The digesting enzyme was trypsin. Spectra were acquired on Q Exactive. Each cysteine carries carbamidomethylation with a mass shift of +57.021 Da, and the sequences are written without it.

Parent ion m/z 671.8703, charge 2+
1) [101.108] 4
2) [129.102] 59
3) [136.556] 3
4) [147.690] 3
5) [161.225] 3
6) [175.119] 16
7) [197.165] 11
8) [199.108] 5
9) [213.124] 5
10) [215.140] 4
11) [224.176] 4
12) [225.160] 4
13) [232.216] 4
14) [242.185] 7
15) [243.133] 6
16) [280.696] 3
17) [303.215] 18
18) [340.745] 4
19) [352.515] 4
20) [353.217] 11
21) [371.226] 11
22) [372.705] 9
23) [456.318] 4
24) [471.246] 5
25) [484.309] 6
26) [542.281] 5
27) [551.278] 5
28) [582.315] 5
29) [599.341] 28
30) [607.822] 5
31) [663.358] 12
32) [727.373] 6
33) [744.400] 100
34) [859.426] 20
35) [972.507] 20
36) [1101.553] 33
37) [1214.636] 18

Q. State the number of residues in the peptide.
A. 11 amino acid residues.

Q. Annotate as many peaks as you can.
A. 175.119 y1+, 303.215 y2+, 744.400 y6+, 372.705 y6++, 859.426 y7+, 972.507 y8+, 1101.553 y9+, 551.278 y9++, 1214.636 y10+, 607.822 y10++, 242.185 b2+, 371.226 b3+, 484.309 b4+, 599.341 b5+, 727.373 y6-NH3+, 542.281 y9-H2O++, 224.176 b2-H2O+, 225.160 b2-NH3+, 353.217 b3-H2O+, 582.315 b5-NH3+, 101.108 a1+, 456.318 a4+, 663.358 precursor-NH3++, 199.108 internal-PT, 215.140 internal-LE-CO, 243.133 internal-LE, 471.246 internal-LELD

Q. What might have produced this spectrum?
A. KLELDPTNEKR, probability 99%

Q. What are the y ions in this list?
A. y1, y2, y6, y7, y8, y9 and y10.

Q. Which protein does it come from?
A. Chromosome passenger complex (CPC) protein INCENP N terminal (LtaPh_3539500, A0A640KUY9, Leishmania tarentolae), residues 460 to 470; number of other genes with the same peptide: 3.

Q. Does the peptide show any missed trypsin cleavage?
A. Yes; the enzyme missed 2, after K1 and K10.

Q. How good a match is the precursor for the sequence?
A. The computed m/z is 671.8699; the error is therefore +0.6 ppm.